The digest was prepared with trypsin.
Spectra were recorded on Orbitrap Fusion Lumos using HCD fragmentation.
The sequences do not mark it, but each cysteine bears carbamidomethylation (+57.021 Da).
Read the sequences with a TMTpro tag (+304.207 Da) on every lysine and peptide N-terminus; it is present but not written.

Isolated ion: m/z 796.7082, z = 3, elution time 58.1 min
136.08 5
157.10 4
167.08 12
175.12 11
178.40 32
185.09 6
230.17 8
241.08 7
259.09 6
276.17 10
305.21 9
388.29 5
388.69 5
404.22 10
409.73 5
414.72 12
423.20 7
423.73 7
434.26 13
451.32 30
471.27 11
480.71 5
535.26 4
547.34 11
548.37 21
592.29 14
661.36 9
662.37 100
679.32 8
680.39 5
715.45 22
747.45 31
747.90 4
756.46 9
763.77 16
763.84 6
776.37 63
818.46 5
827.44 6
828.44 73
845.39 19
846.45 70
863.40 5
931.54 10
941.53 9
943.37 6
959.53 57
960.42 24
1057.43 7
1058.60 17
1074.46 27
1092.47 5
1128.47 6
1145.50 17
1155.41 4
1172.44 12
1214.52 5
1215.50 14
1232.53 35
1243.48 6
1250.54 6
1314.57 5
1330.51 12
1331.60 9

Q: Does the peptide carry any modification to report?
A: Yes, it bears phosphorylation on S12.

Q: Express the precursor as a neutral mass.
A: 2387.103 Da, obtained as 3 × (m/z − 1.00728).

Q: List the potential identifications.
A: ELDPSLVSANDS[Phospho]PSGMQTR
Confidence in the match: 99%

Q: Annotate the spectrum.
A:
175.12,y1+
276.17,y2+
404.22,y3+
535.26,y4+
592.29,y5+
679.32,y6+
776.37,y7+
388.69,y7++
943.37,y8+
1172.44,y10+
1243.48,y11+
1330.51,y12+
434.26,b1+
547.34,b2+
662.37,b3+
846.45,b5+
959.53,b6+
1058.60,b7+
845.39,y8-H3PO4+
423.20,y8-H3PO4++
960.42,y9-H3PO4+
480.71,y9-H3PO4++
1074.46,y10-H3PO4+
1155.41,y10-NH3+
1145.50,y11-H3PO4+
1232.53,y12-H3PO4+
1331.60,y13-H3PO4+
828.44,b5-H2O+
941.53,b6-H2O+
818.46,a5+
931.54,a6+
157.10,int. PS-CO
167.08,int. PS-H2O
185.09,int. PS
305.21,tag ion

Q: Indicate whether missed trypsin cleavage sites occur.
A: None were missed.